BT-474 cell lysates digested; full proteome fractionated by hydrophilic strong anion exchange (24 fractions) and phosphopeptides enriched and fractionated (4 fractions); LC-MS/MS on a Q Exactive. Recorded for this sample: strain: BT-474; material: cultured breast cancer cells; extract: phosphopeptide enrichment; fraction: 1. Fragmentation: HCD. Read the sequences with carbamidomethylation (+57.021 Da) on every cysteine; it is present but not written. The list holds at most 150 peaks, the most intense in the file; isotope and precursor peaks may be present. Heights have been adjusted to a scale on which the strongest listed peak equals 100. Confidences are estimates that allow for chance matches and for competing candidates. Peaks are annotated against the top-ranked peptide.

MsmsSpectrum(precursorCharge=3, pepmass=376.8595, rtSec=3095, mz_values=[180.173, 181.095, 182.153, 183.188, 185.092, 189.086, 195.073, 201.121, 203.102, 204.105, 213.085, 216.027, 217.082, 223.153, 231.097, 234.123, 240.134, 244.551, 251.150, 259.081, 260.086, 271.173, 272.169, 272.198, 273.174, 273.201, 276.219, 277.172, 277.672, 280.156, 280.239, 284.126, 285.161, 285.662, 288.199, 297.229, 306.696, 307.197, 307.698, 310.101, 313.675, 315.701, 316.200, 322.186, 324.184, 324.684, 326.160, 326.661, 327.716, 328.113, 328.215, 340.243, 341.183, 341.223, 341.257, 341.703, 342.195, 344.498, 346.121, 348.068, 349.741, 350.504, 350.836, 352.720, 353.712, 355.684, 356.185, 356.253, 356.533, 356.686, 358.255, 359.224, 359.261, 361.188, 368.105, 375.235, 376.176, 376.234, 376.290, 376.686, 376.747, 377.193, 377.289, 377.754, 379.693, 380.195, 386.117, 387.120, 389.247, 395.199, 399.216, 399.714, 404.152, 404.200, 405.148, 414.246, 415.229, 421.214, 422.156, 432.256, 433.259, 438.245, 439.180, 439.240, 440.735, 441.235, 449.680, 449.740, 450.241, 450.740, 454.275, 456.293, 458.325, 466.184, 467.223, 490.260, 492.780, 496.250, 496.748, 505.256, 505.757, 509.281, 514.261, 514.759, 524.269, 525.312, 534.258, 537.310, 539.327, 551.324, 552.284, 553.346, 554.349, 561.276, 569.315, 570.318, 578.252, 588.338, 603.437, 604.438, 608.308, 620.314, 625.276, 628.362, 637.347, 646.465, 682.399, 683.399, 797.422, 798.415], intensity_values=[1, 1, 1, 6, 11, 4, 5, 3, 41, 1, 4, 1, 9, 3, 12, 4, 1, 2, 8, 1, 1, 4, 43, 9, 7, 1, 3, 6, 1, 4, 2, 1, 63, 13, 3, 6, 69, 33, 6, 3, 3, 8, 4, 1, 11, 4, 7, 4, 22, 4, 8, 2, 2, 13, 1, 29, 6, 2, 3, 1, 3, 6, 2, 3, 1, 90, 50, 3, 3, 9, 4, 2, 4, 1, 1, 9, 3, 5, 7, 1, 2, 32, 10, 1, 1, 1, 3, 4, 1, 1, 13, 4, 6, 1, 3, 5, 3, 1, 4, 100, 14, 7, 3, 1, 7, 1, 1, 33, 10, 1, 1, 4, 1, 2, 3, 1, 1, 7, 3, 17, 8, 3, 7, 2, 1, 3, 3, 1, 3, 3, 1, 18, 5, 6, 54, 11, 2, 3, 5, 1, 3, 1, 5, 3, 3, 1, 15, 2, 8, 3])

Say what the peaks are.
189.086 is internal TD-28 | 201.121 is internal SL | 203.102 is a(2) | 204.105 is a(2) 13C | 213.085 is b(2)-18 | 217.082 is internal TD | 223.153 is internal LH-28 | 231.097 is b(2) | 251.150 is internal LH | 271.173 is y(2)-17 | 285.161 is y(5)^2 | 285.662 is y(5)^2 13C | 288.199 is y(2) | 341.703 is y(6)^2 | 375.235 is y(3) | 399.216 is y(7)^2 | 399.714 is y(7)^2 13C | 414.246 is y(4)-18 | 415.229 is y(4)-17 | 432.256 is y(4) | 433.259 is y(4) 13C | 440.735 is y(8)-18^2 | 441.235 is y(8)-18^2 13C | 449.740 is y(8)^2 | 450.241 is y(8)^2 13C | 450.740 is y(8)^2 13C2 | 467.223 is internal TDLH | 505.256 is y(9)-18^2 | 505.757 is y(9)-18^2 13C | 514.261 is y(9)^2 | 514.759 is y(9)^2 13C | 552.284 is y(5)-17 | 569.315 is y(5) | 570.318 is y(5) 13C | 682.399 is y(6) | 683.399 is y(6) 13C | 797.422 is y(7)

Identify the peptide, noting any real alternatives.
#1 TETDLHGSLR 99%

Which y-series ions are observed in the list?
y2, y3, y4, y5, y6, y7, y8 and y9.

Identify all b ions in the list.
b2.